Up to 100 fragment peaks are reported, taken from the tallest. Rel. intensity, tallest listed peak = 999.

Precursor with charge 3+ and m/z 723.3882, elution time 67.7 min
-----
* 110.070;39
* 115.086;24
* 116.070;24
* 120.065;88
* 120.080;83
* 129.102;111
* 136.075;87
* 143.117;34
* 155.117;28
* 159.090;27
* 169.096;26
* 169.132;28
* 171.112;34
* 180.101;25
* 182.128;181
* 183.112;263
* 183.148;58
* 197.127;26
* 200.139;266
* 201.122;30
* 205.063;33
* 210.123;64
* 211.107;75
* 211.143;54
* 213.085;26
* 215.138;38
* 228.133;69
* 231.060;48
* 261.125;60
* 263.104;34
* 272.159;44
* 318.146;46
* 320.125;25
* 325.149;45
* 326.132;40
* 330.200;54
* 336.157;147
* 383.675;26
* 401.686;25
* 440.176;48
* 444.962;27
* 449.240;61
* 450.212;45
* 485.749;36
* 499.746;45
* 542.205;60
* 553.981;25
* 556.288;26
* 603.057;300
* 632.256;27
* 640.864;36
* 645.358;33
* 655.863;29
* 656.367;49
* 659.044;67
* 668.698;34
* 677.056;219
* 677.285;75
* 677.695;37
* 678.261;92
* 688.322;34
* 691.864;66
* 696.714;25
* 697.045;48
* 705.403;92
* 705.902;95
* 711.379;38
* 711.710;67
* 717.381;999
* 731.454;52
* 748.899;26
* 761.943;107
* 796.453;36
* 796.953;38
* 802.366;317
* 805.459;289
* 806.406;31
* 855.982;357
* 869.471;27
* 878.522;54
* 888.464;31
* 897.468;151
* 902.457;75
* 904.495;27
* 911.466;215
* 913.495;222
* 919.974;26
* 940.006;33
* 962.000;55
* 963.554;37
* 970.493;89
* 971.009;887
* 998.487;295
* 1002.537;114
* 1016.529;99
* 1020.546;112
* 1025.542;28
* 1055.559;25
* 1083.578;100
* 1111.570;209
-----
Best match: QVDDTSIVVRWSRPQAPIT - 0.99
Chemical formula: C95H154N28O30
Precursor error: +1.9 ppm
Share of listed intensity explained: 54%
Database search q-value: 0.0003
Species: Homo sapiens
Precursor neutral mass: 2167.143 Da
Residues the ladder does not order: V9-R10, W11-A16, P17-I18
Matched peaks: y1 120.065, y3 330.200, y9 1055.559, y11++ 655.863, y12++ 705.403, y13++ 761.943, y14++ 805.459, y15++ 855.982, y16++ 913.495, y17++ 971.009, y18++ 1020.546, b2 228.133, b16++ 919.974, y2-H2O 215.138, y14-H2O++ 796.453, y14-NH3++ 796.953, y16-H2O++ 904.495, y17-H2O++ 962.000, b2-H2O 210.123, b2-NH3 211.107, b3-H2O 325.149, b3-NH3 326.132, b4-H2O 440.176, b5-NH3 542.205, b16-NH3++ 911.466, b18-NH3++ 1016.529, a2 200.139, parent-H2O+++ 717.381, AP internal 169.096, SI-H2O internal 183.112, PI-CO internal 183.148, SI internal 201.122, PI internal 211.143, DD internal 231.060, immonium W 159.090, y12++ M+1 705.902

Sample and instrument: The material is from Homo sapiens. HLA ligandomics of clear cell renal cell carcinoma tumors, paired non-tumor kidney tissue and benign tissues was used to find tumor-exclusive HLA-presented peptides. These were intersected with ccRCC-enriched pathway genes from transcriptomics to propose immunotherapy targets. The sample: material: tumor tissue; clinical group: clear cell renal cell carcinoma; extract: HLA class II peptides (Tü39 and L243 immunoprecipitation). Data were acquired on peptides that had not been treated with a protease. How were the spectra acquired? On LTQ Orbitrap, using HCD.